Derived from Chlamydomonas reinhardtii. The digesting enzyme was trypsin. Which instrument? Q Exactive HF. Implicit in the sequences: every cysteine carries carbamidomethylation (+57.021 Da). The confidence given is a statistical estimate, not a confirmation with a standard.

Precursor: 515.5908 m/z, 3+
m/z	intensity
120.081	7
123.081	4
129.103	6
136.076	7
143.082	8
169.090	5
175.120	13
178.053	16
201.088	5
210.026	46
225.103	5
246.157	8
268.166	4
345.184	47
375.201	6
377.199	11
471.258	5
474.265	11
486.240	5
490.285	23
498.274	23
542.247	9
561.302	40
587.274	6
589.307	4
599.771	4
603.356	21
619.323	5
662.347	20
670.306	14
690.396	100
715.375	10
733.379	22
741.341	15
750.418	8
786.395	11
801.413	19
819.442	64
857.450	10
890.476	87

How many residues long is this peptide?
15 residues long.

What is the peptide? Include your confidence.
DPSELQAAATSVEAR
P(correct): 99%
Other contenders: nothing close

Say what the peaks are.
175.120 = y1 | 246.157 = y2 | 375.201 = y3 | 474.265 = y4 | 542.247 = b5 | 561.302 = y5 | 662.347 = y6 | 670.306 = b6 | 715.375 = y14^2 | 733.379 = y7 | 741.341 = b7 | 857.450 = y9-H2O